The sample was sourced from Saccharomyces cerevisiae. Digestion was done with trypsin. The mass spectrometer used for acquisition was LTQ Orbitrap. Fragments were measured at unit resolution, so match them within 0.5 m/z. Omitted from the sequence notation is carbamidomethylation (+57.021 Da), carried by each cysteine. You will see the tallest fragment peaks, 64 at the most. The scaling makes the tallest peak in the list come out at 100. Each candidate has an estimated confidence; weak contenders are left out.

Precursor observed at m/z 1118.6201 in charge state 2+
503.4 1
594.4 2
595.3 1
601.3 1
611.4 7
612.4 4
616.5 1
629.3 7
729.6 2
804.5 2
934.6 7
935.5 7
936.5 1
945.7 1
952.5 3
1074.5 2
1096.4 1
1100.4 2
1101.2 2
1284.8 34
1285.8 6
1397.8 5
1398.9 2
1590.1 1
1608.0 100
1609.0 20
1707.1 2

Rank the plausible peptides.
1. WQNTVPLLPIETDILSQLR | 99%

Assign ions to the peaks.
* 503.4 = y4
* 945.7 = y8
* 1284.8 = y11
* 1397.8 = y12
* 1608.0 = y14
* 1707.1 = y15
* 629.3 = b5
* 952.5 = b8
* 611.4 = b5-H2O
* 934.6 = b8-H2O
* 935.5 = b8-NH3
* 936.5 = b8-NH3 iso1
* 1285.8 = y11 iso1
* 1398.9 = y12 iso1
* 1609.0 = y14 iso1